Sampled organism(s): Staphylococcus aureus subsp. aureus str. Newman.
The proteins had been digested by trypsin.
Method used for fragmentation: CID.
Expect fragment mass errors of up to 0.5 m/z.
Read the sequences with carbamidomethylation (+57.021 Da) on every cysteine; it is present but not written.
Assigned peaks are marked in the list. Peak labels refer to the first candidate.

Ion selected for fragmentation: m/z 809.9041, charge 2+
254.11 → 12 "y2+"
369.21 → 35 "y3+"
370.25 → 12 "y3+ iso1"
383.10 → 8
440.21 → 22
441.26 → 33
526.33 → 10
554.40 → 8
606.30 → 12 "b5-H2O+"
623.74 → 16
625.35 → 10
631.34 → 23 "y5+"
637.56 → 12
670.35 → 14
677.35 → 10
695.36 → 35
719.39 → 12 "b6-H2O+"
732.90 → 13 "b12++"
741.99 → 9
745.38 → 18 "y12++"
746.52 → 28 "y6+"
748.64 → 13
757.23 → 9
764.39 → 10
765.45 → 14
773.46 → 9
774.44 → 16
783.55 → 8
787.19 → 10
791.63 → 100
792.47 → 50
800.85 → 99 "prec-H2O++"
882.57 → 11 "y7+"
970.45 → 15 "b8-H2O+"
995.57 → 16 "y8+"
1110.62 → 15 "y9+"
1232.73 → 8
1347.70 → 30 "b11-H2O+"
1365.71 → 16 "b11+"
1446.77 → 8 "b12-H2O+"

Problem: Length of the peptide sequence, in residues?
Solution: A total of 13 residues.

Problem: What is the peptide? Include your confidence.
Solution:
1) ENEK(+8)DIK(+8)DFDDVK(+8) 0.99